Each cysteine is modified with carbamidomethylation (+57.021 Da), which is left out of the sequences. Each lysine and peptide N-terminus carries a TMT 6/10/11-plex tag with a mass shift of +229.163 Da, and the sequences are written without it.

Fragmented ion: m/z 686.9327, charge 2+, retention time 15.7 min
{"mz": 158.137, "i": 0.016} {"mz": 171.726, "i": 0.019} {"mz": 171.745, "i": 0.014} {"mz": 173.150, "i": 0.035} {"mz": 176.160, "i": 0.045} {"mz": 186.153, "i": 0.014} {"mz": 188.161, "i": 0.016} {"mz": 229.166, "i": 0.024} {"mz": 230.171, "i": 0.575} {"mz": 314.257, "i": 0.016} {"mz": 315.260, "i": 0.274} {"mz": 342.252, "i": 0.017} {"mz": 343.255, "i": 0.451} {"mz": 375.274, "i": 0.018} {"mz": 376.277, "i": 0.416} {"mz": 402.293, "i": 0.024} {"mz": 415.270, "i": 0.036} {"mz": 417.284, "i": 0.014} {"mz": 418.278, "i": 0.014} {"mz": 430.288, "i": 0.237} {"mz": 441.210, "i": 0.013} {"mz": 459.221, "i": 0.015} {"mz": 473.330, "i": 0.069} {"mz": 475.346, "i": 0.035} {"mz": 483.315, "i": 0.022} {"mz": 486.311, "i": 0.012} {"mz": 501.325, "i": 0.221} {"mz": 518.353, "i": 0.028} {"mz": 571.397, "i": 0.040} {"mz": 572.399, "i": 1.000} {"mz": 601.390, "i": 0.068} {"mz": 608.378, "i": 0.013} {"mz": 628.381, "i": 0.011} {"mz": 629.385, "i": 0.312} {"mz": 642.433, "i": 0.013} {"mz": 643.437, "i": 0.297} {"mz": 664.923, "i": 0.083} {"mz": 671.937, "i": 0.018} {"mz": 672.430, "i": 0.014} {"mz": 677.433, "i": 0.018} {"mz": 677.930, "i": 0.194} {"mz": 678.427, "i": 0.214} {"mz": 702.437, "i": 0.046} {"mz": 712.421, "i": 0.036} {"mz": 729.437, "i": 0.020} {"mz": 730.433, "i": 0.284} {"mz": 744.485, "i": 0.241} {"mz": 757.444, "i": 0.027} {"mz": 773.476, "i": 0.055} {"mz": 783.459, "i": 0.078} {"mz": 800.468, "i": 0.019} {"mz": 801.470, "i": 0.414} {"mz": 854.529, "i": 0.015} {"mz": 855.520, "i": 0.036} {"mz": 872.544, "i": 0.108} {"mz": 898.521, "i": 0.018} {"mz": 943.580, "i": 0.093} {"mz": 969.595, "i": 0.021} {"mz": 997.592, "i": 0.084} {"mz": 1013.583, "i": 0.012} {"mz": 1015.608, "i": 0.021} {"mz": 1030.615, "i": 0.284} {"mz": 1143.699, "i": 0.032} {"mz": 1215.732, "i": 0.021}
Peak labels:
- 376.28: y1
- 475.35: y2
- 572.40: y3
- 643.44: y4
- 744.49: y5
- 872.54: y6
- 943.58: y7
- 1030.62: y8
- 343.26: b1
- 430.29: b2
- 501.33: b3
- 629.39: b4
- 730.43: b5
- 801.47: b6
- 898.52: b7
- 997.59: b8
- 854.53: y6-H2O
- 855.52: y6-NH3
- 1013.58: y8-NH3
- 483.32: b3-H2O
- 712.42: b5-H2O
- 783.46: b6-H2O
- 315.26: a1
- 402.29: a2
- 473.33: a3
- 601.39: a4
- 702.44: a5
- 773.48: a6
- 969.60: a8
- 677.93: prec-H2O++
- 678.43: prec-NH3++
- 230.17: whole tag
Peptide call: ISAQTAPVK
Estimated confidence: almost certain
Competing matches: none
Mods: only the fixed ones; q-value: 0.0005; Protein match: Fibrocystin-L (CHLRE_07g340450v5, A0A2K3DKH4); Residues: 4057-4065; Neutral mass: 1371.851 Da; Residues whose order the peaks leave open: none

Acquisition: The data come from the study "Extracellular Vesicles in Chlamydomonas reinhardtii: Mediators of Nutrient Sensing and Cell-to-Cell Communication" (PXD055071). Source organism: Chlamydomonas reinhardtii. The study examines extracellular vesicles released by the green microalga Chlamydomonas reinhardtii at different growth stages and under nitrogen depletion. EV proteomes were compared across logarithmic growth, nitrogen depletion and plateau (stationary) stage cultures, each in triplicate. Digest: trypsin. Spectra were acquired by HCD fragmentation; the instrument was Orbitrap Fusion.